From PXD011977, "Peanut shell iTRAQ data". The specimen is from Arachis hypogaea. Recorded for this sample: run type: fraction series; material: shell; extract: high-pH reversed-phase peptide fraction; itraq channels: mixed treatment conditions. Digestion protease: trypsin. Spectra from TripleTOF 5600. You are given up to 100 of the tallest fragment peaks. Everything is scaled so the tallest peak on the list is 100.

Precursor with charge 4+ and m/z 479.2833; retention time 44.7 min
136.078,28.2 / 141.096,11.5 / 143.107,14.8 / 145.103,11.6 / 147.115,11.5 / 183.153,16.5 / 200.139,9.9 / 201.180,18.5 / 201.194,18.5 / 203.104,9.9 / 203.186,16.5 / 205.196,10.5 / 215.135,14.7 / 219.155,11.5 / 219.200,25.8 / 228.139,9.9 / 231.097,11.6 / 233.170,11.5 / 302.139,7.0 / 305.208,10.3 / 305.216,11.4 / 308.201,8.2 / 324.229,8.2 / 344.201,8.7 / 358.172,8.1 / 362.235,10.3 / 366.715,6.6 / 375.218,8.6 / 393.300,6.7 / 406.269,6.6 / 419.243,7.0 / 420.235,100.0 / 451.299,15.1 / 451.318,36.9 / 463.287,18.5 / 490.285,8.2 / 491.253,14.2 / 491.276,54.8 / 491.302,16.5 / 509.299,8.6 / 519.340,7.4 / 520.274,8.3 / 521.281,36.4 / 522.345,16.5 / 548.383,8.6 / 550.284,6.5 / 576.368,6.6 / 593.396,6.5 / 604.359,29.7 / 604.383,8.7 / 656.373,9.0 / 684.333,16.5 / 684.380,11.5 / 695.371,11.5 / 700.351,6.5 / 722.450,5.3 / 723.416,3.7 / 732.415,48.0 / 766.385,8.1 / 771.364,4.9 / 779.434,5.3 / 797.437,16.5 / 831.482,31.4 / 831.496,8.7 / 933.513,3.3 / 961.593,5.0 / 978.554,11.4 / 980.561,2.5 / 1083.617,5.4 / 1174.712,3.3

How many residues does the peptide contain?
12 residues in total.

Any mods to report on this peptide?
Yes, it has an iTRAQ 8-plex tag on the N-terminus and an iTRAQ 8-plex tag on K12.

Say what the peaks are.
  420.235 b1
  491.276 b2
  732.415 b4
  451.318 y1
  831.482 b5
  604.359 b3
  463.287 a2
  522.345 y2
  978.554 b6
  576.368 a3
  593.396 y3
  1083.617 y7

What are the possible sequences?
(itraq8)-DAIQVFLTEAAK(itraq8) (prob. 99%)

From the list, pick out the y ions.
y1, y2, y3 and y7.

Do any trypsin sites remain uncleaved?
It has none.

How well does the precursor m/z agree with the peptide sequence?
The deviation from the calculated m/z of 479.2844 is -2.2 ppm.

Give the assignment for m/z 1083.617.
The ion y7 gives the peak at m/z 1083.617; it corresponds to the last 7 residues (FLTEAAK), charge 1+.